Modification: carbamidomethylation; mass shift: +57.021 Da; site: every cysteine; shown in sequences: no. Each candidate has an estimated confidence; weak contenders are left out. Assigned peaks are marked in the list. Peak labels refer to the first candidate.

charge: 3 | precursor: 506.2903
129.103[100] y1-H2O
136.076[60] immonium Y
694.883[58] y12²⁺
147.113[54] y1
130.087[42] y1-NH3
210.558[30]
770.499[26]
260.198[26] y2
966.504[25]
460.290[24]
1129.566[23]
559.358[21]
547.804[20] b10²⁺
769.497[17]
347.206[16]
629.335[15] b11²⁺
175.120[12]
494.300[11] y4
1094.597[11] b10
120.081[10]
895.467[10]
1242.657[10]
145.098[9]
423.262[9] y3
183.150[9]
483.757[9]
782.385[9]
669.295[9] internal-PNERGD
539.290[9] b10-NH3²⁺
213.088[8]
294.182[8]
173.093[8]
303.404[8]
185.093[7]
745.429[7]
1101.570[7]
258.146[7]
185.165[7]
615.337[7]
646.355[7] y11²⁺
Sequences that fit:
1. KPNERGDLIAYLK (99%)
Molecular formula: C68H113N19O20 | Share of listed intensity explained: 56% | Bonds covered: 6 of 12 | Organism: Drosophila melanogaster | Observed mass: 1515.849 Da | Order not fixed by the main ion series: N3-I9

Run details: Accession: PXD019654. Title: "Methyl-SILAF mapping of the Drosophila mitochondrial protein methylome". The sample is from Drosophila melanogaster. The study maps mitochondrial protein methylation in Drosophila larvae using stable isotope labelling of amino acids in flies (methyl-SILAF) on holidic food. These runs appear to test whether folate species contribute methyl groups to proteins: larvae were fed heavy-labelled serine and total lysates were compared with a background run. Protease: trypsin. Fragmentation was done with HCD.